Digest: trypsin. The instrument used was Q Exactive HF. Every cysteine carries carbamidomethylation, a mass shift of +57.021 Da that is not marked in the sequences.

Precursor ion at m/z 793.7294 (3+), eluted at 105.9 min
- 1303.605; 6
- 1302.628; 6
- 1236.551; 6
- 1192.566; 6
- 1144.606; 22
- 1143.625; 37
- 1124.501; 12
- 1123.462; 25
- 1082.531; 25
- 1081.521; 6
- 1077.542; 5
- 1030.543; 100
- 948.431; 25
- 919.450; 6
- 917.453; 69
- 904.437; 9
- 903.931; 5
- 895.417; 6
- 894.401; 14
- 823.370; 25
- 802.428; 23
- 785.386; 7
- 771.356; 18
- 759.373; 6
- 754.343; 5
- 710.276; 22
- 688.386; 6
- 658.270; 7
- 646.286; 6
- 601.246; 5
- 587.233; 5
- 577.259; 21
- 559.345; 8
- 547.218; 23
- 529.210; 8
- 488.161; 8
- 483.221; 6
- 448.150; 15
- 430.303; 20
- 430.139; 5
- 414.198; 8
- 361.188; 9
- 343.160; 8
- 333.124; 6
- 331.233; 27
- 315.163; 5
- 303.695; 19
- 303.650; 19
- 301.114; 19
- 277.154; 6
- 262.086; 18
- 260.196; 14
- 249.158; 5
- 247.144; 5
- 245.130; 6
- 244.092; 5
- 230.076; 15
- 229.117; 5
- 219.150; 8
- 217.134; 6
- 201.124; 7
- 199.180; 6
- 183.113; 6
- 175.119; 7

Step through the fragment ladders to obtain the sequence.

A neutral mass of 2378.166 Da follows from the precursor at m/z 793.7294 with charge 3+.

The y ions, taken from the C-terminus, build up from water plus a proton (19.018):
y2 260.196: +241.178 = tentatively K + L/I, order unknown
y3 331.233: +71.037 = A
y4 430.303: +99.070 = V
y5 559.345: +129.042 = E
y6 688.386: +129.041 = E
y7 802.428: +114.042 = N
y8 917.453: +115.025 = D
y9 1030.543: +113.090 = L/I
y10 1143.625: +113.082 = L/I
From the final y ion to the full peptide (MH+): 1235.55 = a gap, left open

b series (read from the N-terminus; start 1.007, a proton):
b ion 262.086: +261.079 = tentatively C(+57.02) + T, or M(+15.99) + N, order unknown
b ion 333.124: +71.038 = A
b ion 448.150: +115.026 = D
b ion 547.218: +99.068 = V
b ion 710.276: +163.058 = Y
b ion 823.370: +113.094 = L/I
b ion 894.401: +71.031 = A
b ion 1123.462: +229.061 = tentatively D + N, order unknown
b ion 1236.551: +113.089 = L/I

Result: {261.079}ADVYLA{229.061}LLLDNEEVA{241.178}, incomplete where a mass is shown. Read L as L or I.

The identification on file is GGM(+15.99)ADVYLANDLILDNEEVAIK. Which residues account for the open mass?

Gap 261.079 -> GGM(+15.99) (261.078)
Gap 229.061 -> ND (229.070)
Gap 241.178 -> IK (241.179)
Total: 2378.168 Da calculated, 2378.166 Da from the precursor.

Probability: 99%
Peak labels:
mz,ion
201.12,int(DL-CO)
229.12,int(DL)
230.08,int(ND)
244.09,int(NE)
249.16,int(YL-CO)
260.20,y2
262.09,b3
277.15,int(YL)
301.11,int(AND)
331.23,y3
333.12,b4
343.16,int(NDL)
414.20,int(LAND)
430.14,b5-H2O
430.30,y4
448.15,b5
483.22,b6-CH4SO
488.16,int(DNEE)
529.21,b6-H2O
547.22,b6
559.35,y5
646.29,b7-CH4SO
688.39,y6
710.28,b7
802.43,y7
823.37,b8
894.40,b9
917.45,y8
1030.54,y9
1123.46,b11
1143.63,y10
1236.55,b12